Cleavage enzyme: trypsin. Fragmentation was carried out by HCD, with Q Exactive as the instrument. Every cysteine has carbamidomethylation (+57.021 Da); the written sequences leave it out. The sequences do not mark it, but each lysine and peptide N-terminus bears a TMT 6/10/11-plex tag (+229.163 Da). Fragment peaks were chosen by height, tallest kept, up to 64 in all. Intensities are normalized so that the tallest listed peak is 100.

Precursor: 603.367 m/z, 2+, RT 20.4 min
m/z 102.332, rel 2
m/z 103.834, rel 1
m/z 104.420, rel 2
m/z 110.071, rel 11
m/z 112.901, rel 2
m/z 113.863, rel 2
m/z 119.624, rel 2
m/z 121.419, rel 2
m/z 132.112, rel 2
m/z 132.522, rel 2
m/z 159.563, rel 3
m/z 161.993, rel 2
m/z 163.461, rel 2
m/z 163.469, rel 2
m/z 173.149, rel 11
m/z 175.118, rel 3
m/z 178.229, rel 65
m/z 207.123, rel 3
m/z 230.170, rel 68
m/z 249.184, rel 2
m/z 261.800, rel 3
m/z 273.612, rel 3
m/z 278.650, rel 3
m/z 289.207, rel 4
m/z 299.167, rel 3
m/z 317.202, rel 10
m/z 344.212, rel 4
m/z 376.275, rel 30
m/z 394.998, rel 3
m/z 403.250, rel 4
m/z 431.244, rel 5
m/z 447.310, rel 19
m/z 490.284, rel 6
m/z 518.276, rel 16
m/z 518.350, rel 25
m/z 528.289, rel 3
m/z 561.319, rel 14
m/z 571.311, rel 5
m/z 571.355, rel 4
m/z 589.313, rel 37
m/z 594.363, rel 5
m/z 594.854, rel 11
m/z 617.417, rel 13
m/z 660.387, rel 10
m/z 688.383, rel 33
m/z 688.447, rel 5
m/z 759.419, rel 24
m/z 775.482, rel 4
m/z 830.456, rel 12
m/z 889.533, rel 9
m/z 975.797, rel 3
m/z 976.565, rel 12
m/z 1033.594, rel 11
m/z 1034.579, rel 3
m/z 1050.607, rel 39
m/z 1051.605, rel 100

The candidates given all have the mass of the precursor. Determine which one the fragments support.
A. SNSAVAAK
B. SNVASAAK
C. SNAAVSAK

Best fit: A

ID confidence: confident, 99%
Fragment assignments:
mz,ion
230.170,cleaved tag
289.207,a1
317.202,b1
376.275,y1
403.250,a2
431.244,b2
447.310,y2
490.284,a3
518.276,b3
518.350,y3
561.319,a4
589.313,b4
594.363,precursor-H2O 2+
594.854,precursor-NH3 2+
617.417,y4
660.387,a5
688.383,b5
759.419,b6
775.482,y6
830.456,b7
889.533,y7